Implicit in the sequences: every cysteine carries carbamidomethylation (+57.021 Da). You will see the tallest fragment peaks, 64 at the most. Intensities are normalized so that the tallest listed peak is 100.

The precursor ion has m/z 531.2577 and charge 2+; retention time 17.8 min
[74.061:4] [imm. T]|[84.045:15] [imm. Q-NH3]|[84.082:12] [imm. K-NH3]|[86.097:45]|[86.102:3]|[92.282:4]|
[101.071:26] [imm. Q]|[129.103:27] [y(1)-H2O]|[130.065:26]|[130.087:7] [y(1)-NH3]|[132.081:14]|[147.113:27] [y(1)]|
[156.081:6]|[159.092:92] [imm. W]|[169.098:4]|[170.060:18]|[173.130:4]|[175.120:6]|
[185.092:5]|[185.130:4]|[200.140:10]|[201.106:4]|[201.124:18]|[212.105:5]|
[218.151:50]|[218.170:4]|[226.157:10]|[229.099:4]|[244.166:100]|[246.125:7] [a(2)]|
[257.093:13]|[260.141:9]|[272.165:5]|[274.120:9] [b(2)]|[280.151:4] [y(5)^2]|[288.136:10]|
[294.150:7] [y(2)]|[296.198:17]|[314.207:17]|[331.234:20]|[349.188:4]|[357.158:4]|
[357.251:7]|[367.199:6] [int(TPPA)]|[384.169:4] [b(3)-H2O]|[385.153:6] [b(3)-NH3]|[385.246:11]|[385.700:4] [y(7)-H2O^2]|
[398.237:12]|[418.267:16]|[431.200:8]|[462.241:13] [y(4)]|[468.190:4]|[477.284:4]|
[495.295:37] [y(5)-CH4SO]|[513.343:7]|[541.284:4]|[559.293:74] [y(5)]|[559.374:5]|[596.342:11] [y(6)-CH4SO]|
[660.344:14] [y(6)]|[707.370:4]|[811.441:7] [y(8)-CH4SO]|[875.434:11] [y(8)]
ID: WSQTPPAM(ox)K
How sure: 0.99
Mass error: -0.3 ppm | Explained intensity: 45% | Neutral mass: 1060.501 Da

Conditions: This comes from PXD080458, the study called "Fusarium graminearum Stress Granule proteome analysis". The specimen is from Fusarium graminearum. Experimental condition: extract: stress granule-enriched fraction. The proteins were cleaved with trypsin. For these measurements the instrument was Q Exactive.